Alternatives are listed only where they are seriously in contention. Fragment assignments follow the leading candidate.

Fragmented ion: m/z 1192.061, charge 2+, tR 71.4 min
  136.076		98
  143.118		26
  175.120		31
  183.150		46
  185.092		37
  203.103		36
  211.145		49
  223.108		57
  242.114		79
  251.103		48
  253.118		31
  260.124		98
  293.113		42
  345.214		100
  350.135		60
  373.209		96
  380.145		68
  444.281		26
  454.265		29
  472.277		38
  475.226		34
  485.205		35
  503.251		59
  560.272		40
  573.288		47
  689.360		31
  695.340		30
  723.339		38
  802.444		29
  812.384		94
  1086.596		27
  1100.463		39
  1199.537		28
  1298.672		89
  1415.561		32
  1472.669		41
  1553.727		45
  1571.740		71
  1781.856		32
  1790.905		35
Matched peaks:
  136.076 immonium Y
  183.150 int(PI-CO)
  185.092 b2-H2O
  203.103 b2
  211.145 int(PI)
  242.114 b3-H2O
  253.118 y2
  260.124 b3
  293.113 int(YE)
  345.214 a4
  350.135 int(YEG)
  373.209 b4
  444.281 a5
  454.265 b5-H2O
  472.277 b5
  503.251 int(PIYE)
  560.272 int(PIYEG)
  723.339 int(PIYEGY)
  812.384 y7
  1472.669 b15
  1553.727 b16-H2O
  1571.740 b16
Matches:
- TTGIVMDSGDGVTHTVPIYEGYA, 0.90
Modified residues: none
Molecular formula: C104H159N25O37S
Calculated monoisotopic mass: 2382.1049 Da

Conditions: The biological source of the sample is Homo sapiens. The sample: material: kidney tissue; method: LC-MS/MS, Q Exactive HF. Fragmentation: HCD.